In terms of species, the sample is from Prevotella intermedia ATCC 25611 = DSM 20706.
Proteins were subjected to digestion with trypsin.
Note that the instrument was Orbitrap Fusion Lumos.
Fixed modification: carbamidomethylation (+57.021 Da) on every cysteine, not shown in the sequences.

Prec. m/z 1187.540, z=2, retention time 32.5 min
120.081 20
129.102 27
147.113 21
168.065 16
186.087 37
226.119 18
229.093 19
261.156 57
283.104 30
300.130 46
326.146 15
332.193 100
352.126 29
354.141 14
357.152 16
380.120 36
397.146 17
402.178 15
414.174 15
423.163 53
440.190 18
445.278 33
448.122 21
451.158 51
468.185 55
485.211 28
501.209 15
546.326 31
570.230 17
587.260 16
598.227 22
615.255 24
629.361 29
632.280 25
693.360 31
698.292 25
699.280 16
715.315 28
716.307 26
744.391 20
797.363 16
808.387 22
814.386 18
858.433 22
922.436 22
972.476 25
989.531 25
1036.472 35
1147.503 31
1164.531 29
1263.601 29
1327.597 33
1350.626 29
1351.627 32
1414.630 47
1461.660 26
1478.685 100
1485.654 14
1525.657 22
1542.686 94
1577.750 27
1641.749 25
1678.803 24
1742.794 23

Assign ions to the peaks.
120.081: F immonium
129.102: y1-H2O
147.113: y1
186.087: b2
229.093: int. NN
261.156: y2
283.104: b3-NH3
300.130: b3
332.193: y3
357.152: b4
397.146: b5-NH3
414.174: b5
445.278: y4
468.185: b6-NH3
485.211: b6
546.326: y5
615.255: b7-NH3
629.361: y6-CH4SO
632.280: b7
693.360: y6
715.315: b8-H2O
716.307: b8-NH3
744.391: y7-CH4SO
808.387: y7
814.386: b9-H2O
858.433: y8-CH4SO
922.436: y8
972.476: y9-CH4SO
1036.472: y9
1147.503: y10-NH3
1164.531: y10
1263.601: y11-CH4SO
1327.597: y11
1350.626: y12-CH4SO
1351.627: y12-CH4SO 13C
1414.630: y12
1478.685: y14-CH4SO
1485.654: y13
1525.657: y14-NH3
1542.686: y14
1577.750: y15-CH4SO
1641.749: y15
1678.803: y16-CH4SO
1742.794: y16

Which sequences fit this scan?
NANGGAFTVGASYQNNDM[Oxidation]TIANK
ID confidence: very strong, 99%

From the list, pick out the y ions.
y1, y2, y3, y4, y5, y6, y7, y8, y9, y10, y11, y12, y13, y14, y15 and y16.

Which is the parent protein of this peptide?
Type IX secretion system protein PorV domain-containing protein (CTI16_01665, A0AAJ3RIH1), residues 163 to 185; the same sequence is also encoded elsewhere (other genes: 10).